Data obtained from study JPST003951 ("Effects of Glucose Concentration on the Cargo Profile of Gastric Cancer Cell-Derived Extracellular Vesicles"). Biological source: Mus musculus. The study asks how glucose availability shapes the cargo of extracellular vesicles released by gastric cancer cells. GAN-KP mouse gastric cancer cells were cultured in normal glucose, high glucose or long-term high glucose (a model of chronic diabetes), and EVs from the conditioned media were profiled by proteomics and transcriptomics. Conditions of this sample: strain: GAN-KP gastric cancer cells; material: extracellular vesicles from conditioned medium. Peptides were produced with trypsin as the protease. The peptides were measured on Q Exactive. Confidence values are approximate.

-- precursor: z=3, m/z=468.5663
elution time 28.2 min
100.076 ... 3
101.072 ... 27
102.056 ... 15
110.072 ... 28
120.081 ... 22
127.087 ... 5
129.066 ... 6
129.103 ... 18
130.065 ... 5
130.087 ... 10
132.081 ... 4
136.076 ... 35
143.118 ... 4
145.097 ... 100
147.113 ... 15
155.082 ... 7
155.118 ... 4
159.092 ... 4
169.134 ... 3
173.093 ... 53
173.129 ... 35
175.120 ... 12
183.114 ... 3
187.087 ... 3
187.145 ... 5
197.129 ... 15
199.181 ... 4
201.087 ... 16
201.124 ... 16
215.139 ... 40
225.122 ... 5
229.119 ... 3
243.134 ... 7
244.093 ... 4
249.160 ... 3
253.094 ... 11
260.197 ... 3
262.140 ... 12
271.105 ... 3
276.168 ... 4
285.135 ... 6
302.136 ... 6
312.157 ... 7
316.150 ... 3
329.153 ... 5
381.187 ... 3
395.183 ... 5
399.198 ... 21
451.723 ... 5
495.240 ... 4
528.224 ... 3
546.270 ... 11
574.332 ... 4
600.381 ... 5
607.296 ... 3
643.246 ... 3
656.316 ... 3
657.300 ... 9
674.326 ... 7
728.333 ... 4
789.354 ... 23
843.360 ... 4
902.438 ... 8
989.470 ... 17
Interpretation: TAELSLDQFHDK, confident
PTMs: none; Intensity explained: 80%; Backbone bonds with an ion: 10 of 11; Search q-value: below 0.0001; Protein's organism: Mus musculus; Neutral mass: 1402.677 Da
Interpreted peaks:
* 147.113 = y1+
* 262.140 = y2+
* 399.198 = y3+
* 546.270 = y4+
* 674.326 = y5+
* 789.354 = y6+
* 395.183 = y6++
* 902.438 = y7+
* 451.723 = y7++
* 989.470 = y8+
* 495.240 = y8++
* 173.093 = b2+
* 302.136 = b3+
* 129.103 = y1-H2O+
* 130.087 = y1-NH3+
* 381.187 = y3-H2O+
* 656.316 = y5-H2O+
* 657.300 = y5-NH3+
* 329.153 = y5-NH3++
* 607.296 = y10-H2O++
* 155.082 = b2-H2O+
* 145.097 = a2+
* 173.129 = int(LS-CO)
* 183.114 = int(LS-H2O)
* 201.087 = int(AE)
* 201.124 = int(LS)
* 215.139 = int(EL-CO)
* 225.122 = int(EL-H2O)
* 229.119 = int(LD)
* 243.134 = int(EL)
* 244.093 = int(DQ)
* 253.094 = int(HD)
* 285.135 = int(FH)
* 316.150 = int(SLD)
* 528.224 = int(DQFH)
* 101.072 = imm Q
* 102.056 = imm E
* 110.072 = imm H
* 120.081 = imm F